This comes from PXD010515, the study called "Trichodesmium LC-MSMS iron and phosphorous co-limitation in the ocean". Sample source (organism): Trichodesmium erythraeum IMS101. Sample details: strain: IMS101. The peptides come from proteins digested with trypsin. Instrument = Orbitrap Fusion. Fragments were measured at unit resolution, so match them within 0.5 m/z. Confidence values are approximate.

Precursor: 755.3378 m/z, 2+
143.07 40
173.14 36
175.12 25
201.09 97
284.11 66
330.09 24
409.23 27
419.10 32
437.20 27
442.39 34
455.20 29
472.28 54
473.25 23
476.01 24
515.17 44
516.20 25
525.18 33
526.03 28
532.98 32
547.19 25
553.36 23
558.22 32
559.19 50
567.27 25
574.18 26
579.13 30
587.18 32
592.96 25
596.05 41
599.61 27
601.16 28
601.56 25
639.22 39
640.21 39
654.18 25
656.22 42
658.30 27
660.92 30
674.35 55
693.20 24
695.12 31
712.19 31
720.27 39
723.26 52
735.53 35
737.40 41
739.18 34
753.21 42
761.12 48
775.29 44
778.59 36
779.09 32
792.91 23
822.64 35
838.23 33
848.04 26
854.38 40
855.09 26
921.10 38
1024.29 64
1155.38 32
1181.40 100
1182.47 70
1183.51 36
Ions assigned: y(5) = 579.13, y(6) +N = 693.20, y(8)++ +ES = 455.20, y(9) +D = 1024.29, y(10) +M = 1155.38, b(3) +GIL = 284.11, b(6) +AMD = 601.16, a(2) = 143.07
Putative IDs:
1) GILAMDESNGTC(cam)NK (prob. 0.90)
Mods: carbamidomethylation on C12 | Elemental formula: C59H100N18O24S2 | Theoretical neutral mass: 1508.6599 Da | Precursor error: +0.7 ppm | Backbone bonds with an ion: 6 of 13 | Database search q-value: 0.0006 | Protein match: Probable fructose-bisphosphate aldolase class 1 (Tery_1687, Q114W6) | Residues: 21-34 | Protein's organism: Trichodesmium erythraeum